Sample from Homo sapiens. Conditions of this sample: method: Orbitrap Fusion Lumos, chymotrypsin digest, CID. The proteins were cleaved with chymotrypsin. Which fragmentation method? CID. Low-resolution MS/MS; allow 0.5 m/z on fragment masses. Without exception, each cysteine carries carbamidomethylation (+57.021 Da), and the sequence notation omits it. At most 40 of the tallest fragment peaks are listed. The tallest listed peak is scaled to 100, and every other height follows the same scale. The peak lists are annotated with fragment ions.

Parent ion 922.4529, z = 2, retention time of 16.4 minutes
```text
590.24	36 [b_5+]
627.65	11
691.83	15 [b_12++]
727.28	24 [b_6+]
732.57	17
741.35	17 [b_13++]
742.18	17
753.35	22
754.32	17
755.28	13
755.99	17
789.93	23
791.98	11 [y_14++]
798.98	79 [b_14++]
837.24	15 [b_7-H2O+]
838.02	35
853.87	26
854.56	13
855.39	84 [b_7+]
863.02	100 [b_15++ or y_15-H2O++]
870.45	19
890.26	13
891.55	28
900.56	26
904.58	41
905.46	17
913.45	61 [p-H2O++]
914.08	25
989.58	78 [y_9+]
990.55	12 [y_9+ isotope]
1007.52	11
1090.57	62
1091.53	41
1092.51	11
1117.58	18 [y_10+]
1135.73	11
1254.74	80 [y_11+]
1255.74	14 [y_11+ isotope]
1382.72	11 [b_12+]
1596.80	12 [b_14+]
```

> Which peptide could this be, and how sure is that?
#1 TCNVDHKPSNTKVDKT - 99%

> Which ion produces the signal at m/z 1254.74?
The m/z 1254.74 peak is y_11+, meaning the last 11 residues (HKPSNTKVDKT), charge 1+.

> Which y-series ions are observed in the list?
y9, y10, y11 and y14.

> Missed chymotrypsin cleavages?
None.

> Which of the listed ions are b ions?
b5, b6, b7, b12, b13 and b14.